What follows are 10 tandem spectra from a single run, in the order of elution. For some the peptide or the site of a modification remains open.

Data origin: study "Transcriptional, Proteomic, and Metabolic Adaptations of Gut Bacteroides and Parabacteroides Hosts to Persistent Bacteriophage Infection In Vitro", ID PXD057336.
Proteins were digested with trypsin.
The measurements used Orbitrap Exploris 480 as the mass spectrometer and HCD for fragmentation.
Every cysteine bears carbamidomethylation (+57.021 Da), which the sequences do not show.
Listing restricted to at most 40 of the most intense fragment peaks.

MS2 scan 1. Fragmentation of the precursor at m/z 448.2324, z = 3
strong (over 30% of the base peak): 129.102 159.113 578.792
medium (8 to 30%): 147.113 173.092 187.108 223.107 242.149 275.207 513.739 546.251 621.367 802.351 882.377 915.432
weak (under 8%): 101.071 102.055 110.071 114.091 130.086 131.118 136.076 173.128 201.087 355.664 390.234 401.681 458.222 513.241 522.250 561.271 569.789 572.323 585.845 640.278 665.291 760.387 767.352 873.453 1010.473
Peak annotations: 159.113 [a2], 578.792 [y9++], 129.102 [y1-H2O], 187.108 [b2], 147.113 [y1], 242.149 [internal LQ], 915.432 [y7], 275.207 [y2], 802.351 [y6], 513.739 [y8-NH3++], 130.086 [y1-NH3], 110.071 [imm. H], 665.291 [y5], 458.222 [y7++], 513.241 [y8-H2O++], 522.250 [y8++], 569.789 [y9-H2O++], 401.681 [y6++], 101.071 [imm. Q], 390.234 [y3]
Ranking: {"SVLQLHCDDKK": "very strong"}
Molecular formula: C56H95N17O19S; Explained intensity: 70%

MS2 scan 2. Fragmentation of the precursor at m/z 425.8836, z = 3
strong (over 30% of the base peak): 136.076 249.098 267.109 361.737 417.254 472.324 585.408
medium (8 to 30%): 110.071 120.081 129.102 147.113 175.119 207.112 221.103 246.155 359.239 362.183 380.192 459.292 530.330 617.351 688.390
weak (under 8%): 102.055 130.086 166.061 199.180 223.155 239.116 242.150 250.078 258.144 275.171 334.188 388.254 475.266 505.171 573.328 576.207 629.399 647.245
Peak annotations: 530.330 [y5], 129.102 [y1-H2O], 147.113 [y1], 459.292 [y4], 629.399 [y6], 647.245 [b6], 505.171 [b4], 275.171 [y2], 258.144 [y2-NH3], 130.086 [y1-NH3], 576.207 [b5], 388.254 [y3], 102.055 [imm. E]
Ranking: {"QSCEAAVAAIQK": "strong"}
Molecular formula: C52H90N16O19S; Explained intensity: 15%
Looks chimeric with: EHILLAR, charge 2, m/z 426.26; its peaks: 175.119 [y1], 246.155 [y2], 267.109 [b2], 359.239 [y3], 380.192 [b3], 472.324 [y4], 585.408 [y5]

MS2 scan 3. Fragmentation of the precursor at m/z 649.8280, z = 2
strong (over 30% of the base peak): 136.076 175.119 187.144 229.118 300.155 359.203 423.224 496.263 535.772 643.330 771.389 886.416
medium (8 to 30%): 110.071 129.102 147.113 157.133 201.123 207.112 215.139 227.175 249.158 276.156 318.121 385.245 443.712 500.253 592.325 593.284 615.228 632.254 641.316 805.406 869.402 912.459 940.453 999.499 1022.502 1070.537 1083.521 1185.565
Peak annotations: 359.203 [y3], 886.416 [y7], 300.155 [b3], 229.118 [b2], 496.263 [y4], 175.119 [y1], 771.389 [y6], 535.772 [y9++], 643.330 [y5], 1070.537 [y9], 940.453 [b8], 999.499 [y8], 593.284 [y10++], 1185.565 [y10], 500.253 [y8++], 201.123 [a2], 912.459 [a8], 110.071 [imm. H], 443.712 [y7++], 641.316 [prec-NH3++]
Ranking: {"LDAIDQFHPSR": "very strong"}
Molecular formula: C57H87N17O18; Explained intensity: 64%

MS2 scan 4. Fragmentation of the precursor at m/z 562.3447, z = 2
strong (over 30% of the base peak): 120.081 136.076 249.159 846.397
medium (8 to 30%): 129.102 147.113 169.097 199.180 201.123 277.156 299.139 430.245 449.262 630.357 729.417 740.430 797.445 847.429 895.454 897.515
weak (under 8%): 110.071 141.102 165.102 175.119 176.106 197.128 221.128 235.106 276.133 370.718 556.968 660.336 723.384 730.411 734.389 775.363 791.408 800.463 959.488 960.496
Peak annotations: 449.262 [y9++], 129.102 [y1-H2O], 147.113 [y1], 199.180 [a2], 897.515 [y9], 630.357 [y6], 800.463 [y8]
Ranking: {"LIPAVAINQGK": "strong"}
Molecular formula: C51H90N14O14; Explained intensity: 14%
Looks chimeric with: YLADTEPWK, charge 2, m/z 561.78; its peaks: 277.156 [b2], 430.245 [y3], 660.336 [y5], 775.363 [y6], 846.397 [y7], 959.488 [y8]

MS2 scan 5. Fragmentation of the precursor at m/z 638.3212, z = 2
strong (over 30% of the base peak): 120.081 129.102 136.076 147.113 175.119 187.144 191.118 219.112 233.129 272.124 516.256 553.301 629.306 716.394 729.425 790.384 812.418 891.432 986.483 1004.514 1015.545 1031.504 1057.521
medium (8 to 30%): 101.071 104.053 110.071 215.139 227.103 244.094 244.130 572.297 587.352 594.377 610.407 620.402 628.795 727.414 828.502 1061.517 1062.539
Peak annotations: 891.432 [y7], 136.076 [imm. Y], 790.384 [y6], 272.124 [b3], 1004.514 [y8], 175.119 [y1], 244.130 [a3], 572.297 [y10-NH3++], 110.071 [imm. H]
Ranking: {"DGVLTSYLHDR": "very strong"}
Molecular formula: C55H86N16O19; Explained intensity: 29%

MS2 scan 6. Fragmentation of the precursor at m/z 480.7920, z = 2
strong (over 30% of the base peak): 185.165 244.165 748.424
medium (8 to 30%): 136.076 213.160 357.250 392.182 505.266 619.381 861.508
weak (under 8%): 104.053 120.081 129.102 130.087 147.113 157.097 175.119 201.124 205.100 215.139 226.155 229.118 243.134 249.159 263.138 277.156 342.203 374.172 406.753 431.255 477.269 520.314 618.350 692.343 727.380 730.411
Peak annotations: 185.165 [a2], 748.424 [y6], 244.165 [y2], 213.160 [b2], 392.182 [internal EVY], 861.508 [y7], 619.381 [y5], 357.250 [y3], 136.076 [imm. Y], 505.266 [internal IEVY], 520.314 [y4], 229.118 [internal EV], 226.155 [y2-H2O], 342.203 [b3], 730.411 [y6-H2O], 147.113 [y1], 374.172 [internal EVY-H2O], 243.134 [internal IE], 129.102 [y1-H2O], 215.139 [internal IE-CO], 201.124 [internal EV-CO], 431.255 [y7++], 263.138 [internal VY], 130.087 [y1-NH3], 249.159 [internal YL-CO], 277.156 [internal YL]
Ranking: {"VIEVYLPK": "very strong"}
Molecular formula: C47H77N9O12; Explained intensity: 96%

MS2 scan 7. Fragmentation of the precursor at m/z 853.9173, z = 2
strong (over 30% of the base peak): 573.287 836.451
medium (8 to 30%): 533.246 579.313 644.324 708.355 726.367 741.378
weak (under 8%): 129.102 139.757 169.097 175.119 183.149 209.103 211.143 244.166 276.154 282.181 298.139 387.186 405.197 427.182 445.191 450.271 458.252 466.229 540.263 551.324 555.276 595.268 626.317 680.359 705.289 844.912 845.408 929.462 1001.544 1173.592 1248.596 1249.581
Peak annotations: 845.408 [prec-NH3++], 844.912 [prec-H2O++], 209.103 [b2], 175.119 [y1]
Ranking: {"AHQFVLEADQVM(ox)FR": "weak", "RFNDGDTITVEPWR picked at isotope +1": "very weak"}
Another sequence also explains some of the peaks.

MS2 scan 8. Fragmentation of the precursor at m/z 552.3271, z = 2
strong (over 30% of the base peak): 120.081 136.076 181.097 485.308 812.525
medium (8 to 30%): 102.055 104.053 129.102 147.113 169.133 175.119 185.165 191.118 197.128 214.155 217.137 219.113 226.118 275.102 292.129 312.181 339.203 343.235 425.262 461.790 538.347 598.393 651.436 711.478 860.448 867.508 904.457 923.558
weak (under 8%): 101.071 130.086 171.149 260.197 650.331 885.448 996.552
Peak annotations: 136.076 [imm. Y], 485.308 [y4], 812.525 [y7], 292.129 [b2], 147.113 [y1], 598.393 [y5], 129.102 [y1-H2O], 226.118 [internal PQ], 711.478 [y6], 275.102 [b2-NH3], 923.558 [y8-NH3], 339.203 [internal LPQ], 461.790 [y8-H2O++], 130.086 [y1-NH3], 101.071 [imm. Q], 260.197 [y2]
Ranking: {"YQTLLPQIK": "very strong"}
Molecular formula: C52H86N12O14; Explained intensity: 52%

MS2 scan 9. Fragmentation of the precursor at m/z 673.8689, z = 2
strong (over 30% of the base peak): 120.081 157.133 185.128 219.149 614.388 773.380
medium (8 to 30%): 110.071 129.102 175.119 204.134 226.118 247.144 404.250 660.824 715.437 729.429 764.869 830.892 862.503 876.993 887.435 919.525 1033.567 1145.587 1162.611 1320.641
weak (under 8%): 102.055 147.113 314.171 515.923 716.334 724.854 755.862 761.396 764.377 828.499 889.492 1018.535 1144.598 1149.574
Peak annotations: 120.081 [imm. F], 157.133 [a2], 614.388 [y6], 185.128 [b2], 715.437 [y7], 1033.567 [y10], 1162.611 [y11], 919.525 [y9], 129.102 [y1-H2O], 204.134 [y2], 404.250 [y4], 1145.587 [y11-NH3], 862.503 [y8], 147.113 [y1], 314.171 [b3], 1144.598 [y11-H2O], 102.055 [imm. E]
Ranking: {"AIENGFTPISLGK": "very strong"}
Molecular formula: C61H99N15O19; Explained intensity: 51%
Looks chimeric with: FVLDPQGNMEKENLMVR, charge 3, m/z 674.00; its peaks: 175.119 [y1], 247.144 [b2], 761.396 [y6], 889.492 [y7], 1018.535 [y8], 1149.574 [y9], 1320.641 [y11]

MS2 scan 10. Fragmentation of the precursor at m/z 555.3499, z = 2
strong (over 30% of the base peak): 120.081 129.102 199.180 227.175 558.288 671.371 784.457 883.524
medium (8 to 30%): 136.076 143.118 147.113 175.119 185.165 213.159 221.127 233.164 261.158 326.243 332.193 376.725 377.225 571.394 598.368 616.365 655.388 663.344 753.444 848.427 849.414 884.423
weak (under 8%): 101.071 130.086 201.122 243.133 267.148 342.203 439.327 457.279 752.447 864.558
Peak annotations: 199.180 [a2], 227.175 [b2], 558.288 [y5], 883.524 [y8], 784.457 [y7], 671.371 [y6], 129.102 [y1-H2O], 326.243 [b3], 185.165 [internal LV-CO], 213.159 [internal LV], 261.158 [y2], 147.113 [y1], 332.193 [y3], 439.327 [b4], 130.086 [y1-NH3]
Ranking: {"LLVILPEANK": "very strong"}
Molecular formula: C52H92N12O14; Explained intensity: 62%